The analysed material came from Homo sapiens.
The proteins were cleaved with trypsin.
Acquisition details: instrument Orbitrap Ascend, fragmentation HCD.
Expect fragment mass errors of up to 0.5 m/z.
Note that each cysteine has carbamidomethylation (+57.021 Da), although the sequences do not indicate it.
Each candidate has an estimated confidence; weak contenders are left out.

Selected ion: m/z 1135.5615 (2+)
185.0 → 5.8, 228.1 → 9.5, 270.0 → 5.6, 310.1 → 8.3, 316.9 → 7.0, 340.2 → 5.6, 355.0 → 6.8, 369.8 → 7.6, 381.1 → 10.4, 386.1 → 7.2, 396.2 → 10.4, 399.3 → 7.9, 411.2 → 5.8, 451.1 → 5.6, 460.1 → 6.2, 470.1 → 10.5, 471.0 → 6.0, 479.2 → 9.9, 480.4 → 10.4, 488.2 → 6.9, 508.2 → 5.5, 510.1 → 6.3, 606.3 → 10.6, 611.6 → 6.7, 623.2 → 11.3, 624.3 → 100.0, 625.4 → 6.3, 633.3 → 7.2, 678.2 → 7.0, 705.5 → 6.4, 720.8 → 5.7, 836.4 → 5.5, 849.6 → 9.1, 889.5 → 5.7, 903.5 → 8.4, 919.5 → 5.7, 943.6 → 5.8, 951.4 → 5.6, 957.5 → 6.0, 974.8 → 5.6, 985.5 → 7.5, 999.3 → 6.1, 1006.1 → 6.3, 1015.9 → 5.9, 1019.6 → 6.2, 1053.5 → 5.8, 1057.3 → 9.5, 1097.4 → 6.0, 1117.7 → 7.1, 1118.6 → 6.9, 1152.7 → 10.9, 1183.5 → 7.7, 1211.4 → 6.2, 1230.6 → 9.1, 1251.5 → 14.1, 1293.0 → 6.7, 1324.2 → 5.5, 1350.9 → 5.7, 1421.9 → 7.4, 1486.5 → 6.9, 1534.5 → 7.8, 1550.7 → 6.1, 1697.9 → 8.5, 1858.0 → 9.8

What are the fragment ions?
270.0 = y2+ +DK[Label:13C(6)15N(2)], 399.3 = y3+ +E, 624.3 = y5+ +PQ, 1053.5 = y9+, 1152.7 = y10+ +V, 1251.5 = y11+ +V, 1350.9 = y12+ +V, 1421.9 = y13+ +A, 1550.7 = y14+ +E, 1697.9 = y15+ +F, 1858.0 = y16+ +C, 228.1 = b2+ +IN, 1019.6 = b9+, 381.1 = y3-H2O+, 606.3 = y5-H2O+, 396.2 = b4-NH3+, 903.5 = b8-NH3+, 849.6 = y15++ or b7+, 625.4 = y5+ isotope

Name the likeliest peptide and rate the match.
INNACFEAVVVTNTIPQEDK[Label:13C(6)15N(2)]
P(correct): 0.99

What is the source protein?
Ribose-phosphate pyrophosphokinase 1 (PRPS1, P60891), residues 261 to 280.